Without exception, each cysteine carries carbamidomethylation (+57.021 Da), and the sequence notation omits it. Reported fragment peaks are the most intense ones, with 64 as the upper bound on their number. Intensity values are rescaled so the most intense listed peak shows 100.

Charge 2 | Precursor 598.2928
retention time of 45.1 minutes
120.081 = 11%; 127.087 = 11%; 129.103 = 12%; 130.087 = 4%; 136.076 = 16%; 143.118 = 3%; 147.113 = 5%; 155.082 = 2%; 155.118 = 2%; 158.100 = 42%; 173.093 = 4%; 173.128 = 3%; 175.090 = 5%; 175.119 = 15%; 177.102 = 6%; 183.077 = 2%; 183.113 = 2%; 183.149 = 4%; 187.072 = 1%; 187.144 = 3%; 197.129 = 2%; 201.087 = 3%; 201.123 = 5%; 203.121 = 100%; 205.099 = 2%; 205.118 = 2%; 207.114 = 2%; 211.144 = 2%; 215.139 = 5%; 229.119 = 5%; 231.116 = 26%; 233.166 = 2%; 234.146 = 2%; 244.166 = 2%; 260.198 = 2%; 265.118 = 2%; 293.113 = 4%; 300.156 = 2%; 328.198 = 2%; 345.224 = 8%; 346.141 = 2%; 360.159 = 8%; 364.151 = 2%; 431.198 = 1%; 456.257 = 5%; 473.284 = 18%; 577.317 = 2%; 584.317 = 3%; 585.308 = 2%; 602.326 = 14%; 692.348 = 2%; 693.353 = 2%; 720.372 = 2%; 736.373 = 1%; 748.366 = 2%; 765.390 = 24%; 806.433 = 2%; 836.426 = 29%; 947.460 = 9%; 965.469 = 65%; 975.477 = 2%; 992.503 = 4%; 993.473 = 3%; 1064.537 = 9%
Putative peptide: MVEAYEQGLR
Reliability: near certain
Lower-ranked matches: n/a
Calculated monoisotopic mass: 1194.5703 Da
Intensity explained: 71%
Bonds covered: 8 of 9
Stretches of unproven order: G8-L9
Explained peaks:
120.081 = 11% none; 127.087 = 11% none; 129.103 = 12% none; 130.087 = 4% none; 136.076 = 16% imm(Y); 143.118 = 3% none; 147.113 = 5% none; 155.082 = 2% none; 155.118 = 2% none; 158.100 = 42% none; 173.093 = 4% internal EA-CO; 173.128 = 3% none; 175.090 = 5% none; 175.119 = 15% y1; 177.102 = 6% none; 183.077 = 2% internal EA-H2O; 183.113 = 2% none; 183.149 = 4% none; 187.072 = 1% none; 187.144 = 3% none; 197.129 = 2% none; 201.087 = 3% internal EA; 201.123 = 5% internal VE-CO; 203.121 = 100% a2; 205.099 = 2% none; 205.118 = 2% none; 207.114 = 2% none; 211.144 = 2% none; 215.139 = 5% none; 229.119 = 5% internal VE; 231.116 = 26% b2; 233.166 = 2% none; 234.146 = 2% none; 244.166 = 2% none; 260.198 = 2% none; 265.118 = 2% internal YE-CO; 293.113 = 4% internal YE; 300.156 = 2% internal VEA; 328.198 = 2% y3-NH3; 345.224 = 8% y3; 346.141 = 2% internal EAY-H2O; 360.159 = 8% b3; 364.151 = 2% internal EAY; 431.198 = 1% b4; 456.257 = 5% y4-NH3; 473.284 = 18% y4; 577.317 = 2% none; 584.317 = 3% y5-H2O; 585.308 = 2% none; 602.326 = 14% y5; 692.348 = 2% none; 693.353 = 2% none; 720.372 = 2% none; 736.373 = 1% none; 748.366 = 2% y6-NH3; 765.390 = 24% y6; 806.433 = 2% none; 836.426 = 29% y7; 947.460 = 9% y8-H2O; 965.469 = 65% y8; 975.477 = 2% none; 992.503 = 4% none; 993.473 = 3% none; 1064.537 = 9% y9

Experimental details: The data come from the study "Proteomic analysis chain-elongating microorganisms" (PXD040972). Sample conditions: organism: Clostridium kluyveri-dominated enrichment culture; material: cell pellet; medium: mineral medium. Proteolytic enzyme: trypsin. Measured on Q Exactive (HCD).